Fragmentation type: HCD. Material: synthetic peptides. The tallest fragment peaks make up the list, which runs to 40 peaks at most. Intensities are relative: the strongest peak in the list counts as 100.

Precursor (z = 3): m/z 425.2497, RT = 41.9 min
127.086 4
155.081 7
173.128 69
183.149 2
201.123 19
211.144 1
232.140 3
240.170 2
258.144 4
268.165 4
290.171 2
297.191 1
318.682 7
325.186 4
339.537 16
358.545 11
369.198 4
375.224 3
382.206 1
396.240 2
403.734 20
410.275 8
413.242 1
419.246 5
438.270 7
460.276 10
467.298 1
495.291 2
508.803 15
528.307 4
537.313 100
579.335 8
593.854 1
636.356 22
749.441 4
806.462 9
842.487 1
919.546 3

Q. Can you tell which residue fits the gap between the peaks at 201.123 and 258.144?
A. The peaks are 57.021 apart, matching glycine (G) with residue mass 57.021.

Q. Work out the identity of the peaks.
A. 232.140 is y2, 369.198 is y3, 579.335 is y5, 290.171 is y5(2+), 636.356 is y6, 318.682 is y6(2+), 749.441 is y7, 375.224 is y7(2+), 806.462 is y8, 403.734 is y8(2+), 919.546 is y9, 460.276 is y9(2+), 508.803 is y10(2+), 339.537 is y10(3+), 537.313 is y11(2+), 358.545 is y11(3+), 593.854 is y12(2+), 396.240 is y12(3+), 201.123 is b2, 258.144 is b3, 173.128 is a2, 419.246 is prec-H2O(3+), 127.086 is int(GP-CO), 155.081 is int(GP), 183.149 is int(PL-CO), 211.144 is int(PL), 268.165 is int(LGP), 325.186 is int(GPLG), 438.270 is int(PLGIG)

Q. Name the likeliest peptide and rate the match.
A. SLGPLGIGPLHGR
Match probability: 0.99